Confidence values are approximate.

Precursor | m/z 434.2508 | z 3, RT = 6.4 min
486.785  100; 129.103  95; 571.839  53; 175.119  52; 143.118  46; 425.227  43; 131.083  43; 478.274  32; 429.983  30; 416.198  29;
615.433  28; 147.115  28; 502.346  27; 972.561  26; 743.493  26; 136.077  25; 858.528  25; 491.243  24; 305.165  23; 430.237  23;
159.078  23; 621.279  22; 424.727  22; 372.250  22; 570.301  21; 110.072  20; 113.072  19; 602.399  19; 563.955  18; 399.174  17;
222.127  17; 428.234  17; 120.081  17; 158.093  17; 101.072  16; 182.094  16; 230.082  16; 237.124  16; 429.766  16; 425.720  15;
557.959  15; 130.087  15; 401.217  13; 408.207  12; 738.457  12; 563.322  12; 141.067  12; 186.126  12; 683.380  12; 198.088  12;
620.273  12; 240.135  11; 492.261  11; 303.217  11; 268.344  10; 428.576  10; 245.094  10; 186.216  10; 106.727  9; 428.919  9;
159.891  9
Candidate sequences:
#1 GTGINDGALAKKR (prob. 99%)
Mods: none
Monoisotopic mass: 1299.7259 Da
Mass error: +3.6 ppm
Share of listed intensity explained: 39%
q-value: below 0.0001
Protein match: Nicotinate-nucleotide--dimethylbenzimidazole phosphoribosyltransferase (cobT, A0A8S0XBY8)
Species: Acididesulfobacillus acetoxydans
Observed mass: 1299.731 Da
Order not shown by the fragments: G1-T2, G3-I4, G7-A8, A10-K11
Peak assignments: a2 131.083, b2-H2O 141.067, y1-NH3 158.093, b2 159.078, y1 175.119, b3-H2O 198.088, y2 303.217, y7++ 372.250, prec-NH3+++ 428.576, y8++ 429.766, y9-NH3++ 478.274, y9++ 486.785, y4 502.346, y11-NH3++ 563.322, y11++ 571.839, y5 615.433, y7 743.493, y8 858.528, y9 972.561

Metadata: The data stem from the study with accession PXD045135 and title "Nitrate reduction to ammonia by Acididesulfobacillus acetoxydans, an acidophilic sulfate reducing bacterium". Material from Acididesulfobacillus acetoxydans was analysed. The protease here was trypsin. Peptides were fragmented with HCD and the spectra were recorded on Orbitrap Exploris 480.